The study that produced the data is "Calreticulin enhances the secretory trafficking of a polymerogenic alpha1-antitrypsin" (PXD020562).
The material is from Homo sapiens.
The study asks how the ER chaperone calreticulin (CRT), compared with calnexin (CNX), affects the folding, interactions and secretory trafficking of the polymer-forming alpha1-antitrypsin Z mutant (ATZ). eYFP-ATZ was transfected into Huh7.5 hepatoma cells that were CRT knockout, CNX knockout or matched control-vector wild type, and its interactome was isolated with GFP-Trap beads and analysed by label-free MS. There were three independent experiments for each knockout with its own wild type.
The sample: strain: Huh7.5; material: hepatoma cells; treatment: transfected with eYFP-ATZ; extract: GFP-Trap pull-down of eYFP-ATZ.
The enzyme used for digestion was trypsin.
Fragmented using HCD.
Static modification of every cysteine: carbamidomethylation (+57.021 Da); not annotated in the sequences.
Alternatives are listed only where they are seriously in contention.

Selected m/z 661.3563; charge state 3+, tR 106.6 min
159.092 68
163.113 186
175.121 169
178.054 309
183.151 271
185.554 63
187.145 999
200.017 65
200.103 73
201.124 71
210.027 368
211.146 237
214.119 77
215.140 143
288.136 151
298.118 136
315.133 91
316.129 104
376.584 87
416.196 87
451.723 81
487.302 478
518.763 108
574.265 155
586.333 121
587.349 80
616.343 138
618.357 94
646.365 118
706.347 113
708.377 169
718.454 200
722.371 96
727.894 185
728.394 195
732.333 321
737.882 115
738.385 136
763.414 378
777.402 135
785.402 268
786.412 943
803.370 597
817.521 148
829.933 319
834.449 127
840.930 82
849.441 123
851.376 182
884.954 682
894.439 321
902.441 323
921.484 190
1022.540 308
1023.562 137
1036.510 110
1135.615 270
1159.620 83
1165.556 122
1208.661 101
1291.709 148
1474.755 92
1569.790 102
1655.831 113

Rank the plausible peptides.
LPLSPPLVEDSAFEPSRK - confident, 99%

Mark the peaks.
{"y4": 487.302, "y5": 616.343, "y6": 763.414, "y7": 834.449, "y8": 921.484, "y9": 1036.510, "y9++": 518.763, "y10": 1165.556, "y13": 1474.755, "y13++": 737.882, "y14++": 786.412, "y15++": 829.933, "b2": 211.146, "b7": 718.454, "b8": 817.521, "y14-H2O++": 777.402, "a2": 183.151, "y13++ iso1": 738.385}

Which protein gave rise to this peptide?
Molybdopterin synthase catalytic subunit (MOCS2, O96007), residues 17 to 34.